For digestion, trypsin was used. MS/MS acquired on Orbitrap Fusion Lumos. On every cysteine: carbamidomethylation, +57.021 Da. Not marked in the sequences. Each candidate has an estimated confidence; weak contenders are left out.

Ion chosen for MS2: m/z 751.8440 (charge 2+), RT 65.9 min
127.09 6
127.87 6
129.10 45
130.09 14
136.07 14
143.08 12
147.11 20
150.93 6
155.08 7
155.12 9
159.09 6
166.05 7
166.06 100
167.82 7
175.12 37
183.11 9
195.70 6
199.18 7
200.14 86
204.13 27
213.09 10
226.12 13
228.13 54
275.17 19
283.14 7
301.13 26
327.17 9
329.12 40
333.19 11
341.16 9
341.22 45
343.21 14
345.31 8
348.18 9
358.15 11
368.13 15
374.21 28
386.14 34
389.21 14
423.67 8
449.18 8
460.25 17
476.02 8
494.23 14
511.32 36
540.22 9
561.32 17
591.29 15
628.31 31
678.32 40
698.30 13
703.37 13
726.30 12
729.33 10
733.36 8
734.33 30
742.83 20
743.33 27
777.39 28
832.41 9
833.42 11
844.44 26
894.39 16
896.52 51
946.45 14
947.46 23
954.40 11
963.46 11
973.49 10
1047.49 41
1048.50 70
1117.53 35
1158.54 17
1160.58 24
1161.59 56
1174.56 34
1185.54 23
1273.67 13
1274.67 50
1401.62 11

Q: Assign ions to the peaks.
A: y1 +K (147.11), y2 +G (204.13), y3 +A (275.17), y4 +N (389.21), y5 +A (460.25), y6 +M (591.29), y7 +S (678.32), y8 +V (777.39), y9 +W (963.46), y11 +PG (1117.53), y12 +G (1174.56), b1 +(fo)-H (166.06), b2 +Y (329.12), b3 +G (386.14), b5 +PG (540.22), b6 +W (726.30), y1-H2O (129.10), y1-NH3 (130.09), y9-NH3 (946.45), b3-H2O (368.13), b8-H2O (894.39), a2 (301.13), a3 (358.15), a6 (698.30), precursor-H2O++ (742.83), precursor-NH3++ (743.33), int. PGW (341.16), immonium Y (136.07), immonium W (159.09)

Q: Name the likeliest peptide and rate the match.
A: (fo)-HYGPGWVSMANAGK, probable, 85%

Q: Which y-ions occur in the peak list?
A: y1, y2, y3, y4, y5, y6, y7, y8, y9, y11 and y12.

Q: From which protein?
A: Peptidyl-prolyl cis-trans isomerase B (PPIB, P23284), residues 132 to 145.

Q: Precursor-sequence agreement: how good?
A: The theoretical value, m/z 751.8459, yields a relative error of -2.5 ppm.

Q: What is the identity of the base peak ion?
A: m/z 166.06, ion b1, the first residue (H), charge 1+.